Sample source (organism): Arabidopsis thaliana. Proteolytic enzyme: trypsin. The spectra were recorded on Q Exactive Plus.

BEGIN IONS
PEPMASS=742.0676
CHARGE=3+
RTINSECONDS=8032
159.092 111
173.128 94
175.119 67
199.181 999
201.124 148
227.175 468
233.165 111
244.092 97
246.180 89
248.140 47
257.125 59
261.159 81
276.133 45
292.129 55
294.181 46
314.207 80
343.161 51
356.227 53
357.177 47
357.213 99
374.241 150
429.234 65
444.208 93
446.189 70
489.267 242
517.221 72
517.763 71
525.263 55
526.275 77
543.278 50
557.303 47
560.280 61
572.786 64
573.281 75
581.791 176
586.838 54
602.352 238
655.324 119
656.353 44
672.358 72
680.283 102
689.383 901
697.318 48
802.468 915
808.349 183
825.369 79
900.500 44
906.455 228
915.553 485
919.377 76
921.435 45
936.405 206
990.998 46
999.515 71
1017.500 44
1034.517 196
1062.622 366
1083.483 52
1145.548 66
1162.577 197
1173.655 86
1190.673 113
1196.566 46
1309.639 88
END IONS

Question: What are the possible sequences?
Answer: LLSDKDAYQQFLLSLDQVK (confidence 0.99)

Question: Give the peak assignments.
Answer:
246.18 y2
374.24 y3
489.27 y4
602.35 y5
689.38 y6
802.47 y7
915.55 y8
1062.62 y9
1190.67 y10
999.52 y17++
227.18 b2
314.21 b3
429.23 b4
672.36 b6
906.46 b8
1034.52 b9
517.76 b9++
1162.58 b10
581.79 b10++
1309.64 b11
655.32 b11++
356.23 y3-H2O
357.21 y3-NH3
1173.66 y10-NH3
586.84 y10-H2O++
991.00 y17-NH3++
1017.50 b9-NH3
1145.55 b10-NH3
572.79 b10-H2O++
573.28 b10-NH3++
199.18 a2
173.13 int LS-CO
201.12 int LS
233.17 int FL-CO
244.09 int DQ
248.14 int QF-CO
257.13 int QQ
261.16 int FL
276.13 int QF
292.13 int YQ
343.16 int DQV
357.18 int LDQ
444.21 int SLDQ
446.19 int SDKD

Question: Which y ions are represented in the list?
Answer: y2, y3, y4, y5, y6, y7, y8, y9, y10 and y17.

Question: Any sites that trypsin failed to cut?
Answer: The sequence shows 1: after K5.

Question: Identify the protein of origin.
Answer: Vacuolar protein-sorting-associated protein 37 homolog 1 (VPS37-1, Q9SCP9), residues 73 to 91; the same sequence is also encoded elsewhere (other genes: 2).

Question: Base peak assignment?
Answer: mz=199.181; ion=a2; description=the first 2 residues (LL), charge 1+, minus CO